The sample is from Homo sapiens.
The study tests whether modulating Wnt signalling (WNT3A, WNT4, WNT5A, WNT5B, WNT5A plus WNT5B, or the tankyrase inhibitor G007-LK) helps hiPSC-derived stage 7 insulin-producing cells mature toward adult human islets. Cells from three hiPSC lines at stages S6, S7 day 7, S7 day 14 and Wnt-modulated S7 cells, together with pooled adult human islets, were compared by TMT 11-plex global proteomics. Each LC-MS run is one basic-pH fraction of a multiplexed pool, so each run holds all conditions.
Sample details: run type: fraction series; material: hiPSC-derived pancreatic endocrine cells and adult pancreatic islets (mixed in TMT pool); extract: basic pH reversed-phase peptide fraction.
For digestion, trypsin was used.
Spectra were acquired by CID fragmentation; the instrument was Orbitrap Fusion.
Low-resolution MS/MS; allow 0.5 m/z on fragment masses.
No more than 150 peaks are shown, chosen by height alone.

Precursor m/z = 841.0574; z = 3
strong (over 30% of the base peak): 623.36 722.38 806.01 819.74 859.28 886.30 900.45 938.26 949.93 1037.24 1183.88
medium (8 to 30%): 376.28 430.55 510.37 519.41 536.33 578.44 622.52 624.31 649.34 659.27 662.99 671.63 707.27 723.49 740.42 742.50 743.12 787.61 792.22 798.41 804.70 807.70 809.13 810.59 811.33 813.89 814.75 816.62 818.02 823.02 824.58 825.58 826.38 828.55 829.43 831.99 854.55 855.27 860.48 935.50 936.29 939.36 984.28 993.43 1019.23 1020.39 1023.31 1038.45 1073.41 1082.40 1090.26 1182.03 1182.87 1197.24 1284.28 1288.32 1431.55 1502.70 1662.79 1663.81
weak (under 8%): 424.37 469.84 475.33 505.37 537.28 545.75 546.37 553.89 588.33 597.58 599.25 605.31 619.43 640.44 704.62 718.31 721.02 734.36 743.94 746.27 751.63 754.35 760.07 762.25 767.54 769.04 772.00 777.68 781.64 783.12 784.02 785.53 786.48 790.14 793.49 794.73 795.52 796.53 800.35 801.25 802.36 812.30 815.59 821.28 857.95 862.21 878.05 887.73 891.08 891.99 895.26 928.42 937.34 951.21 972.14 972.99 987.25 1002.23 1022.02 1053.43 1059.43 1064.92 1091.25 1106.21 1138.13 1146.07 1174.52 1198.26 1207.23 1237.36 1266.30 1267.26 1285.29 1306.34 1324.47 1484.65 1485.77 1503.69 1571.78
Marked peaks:
376.28 → y1 +K[TMT6plex]
536.33 → y2 +C[Carbamidomethyl]
623.36 → y3 +S
722.38 → y4 +V
859.28 → y5 +H
1090.26 → y7 +AC[Carbamidomethyl]
1237.36 → y8 +F
1324.47 → y9 +S
662.99 → y9 2+
1082.40 → y16 2+
649.34 → b4
809.13 → b5 +C[Carbamidomethyl]
938.26 → b6 +E
1037.24 → b7 +V
1197.24 → b8 +C[Carbamidomethyl]
1284.28 → b9 +S
1431.55 → b10 +F
1502.70 → b11 +A
831.99 → b12 2+ +C[Carbamidomethyl]
900.45 → b13 2+ +H
949.93 → b14 2+ +V
993.43 → b15 2+ +S
707.27 → b10-H2O 2+
984.28 → b15-H2O 2+
792.22 → y11 2+ or b5-NH3
1019.23 → y6 or b7-H2O
537.28 → y2 iso1
624.31 → y3 iso1
723.49 → y4 iso1
939.36 → b6 iso1
1091.25 → y7 iso1
1198.26 → b8 iso1
1285.29 → b9 iso1
1503.69 → b11 iso1
Likeliest peptide: [TMT6plex]-QGYAC[Carbamidomethyl]EVC[Carbamidomethyl]SFAC[Carbamidomethyl]HVSC[Carbamidomethyl]K[TMT6plex]
Certainty: 99%
PTMs: a TMT 6/10/11-plex tag on the N-terminus, carbamidomethylation on C5, carbamidomethylation on C8, carbamidomethylation on C12, carbamidomethylation on C16 and a TMT 6/10/11-plex tag on K17 | Theoretical neutral mass: 2520.1424 Da | Precursor error: +3.2 ppm | Bond coverage: 14 of 16 | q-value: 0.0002 | Neutral mass: 2520.150 Da | Stretches of unproven order: G2-A4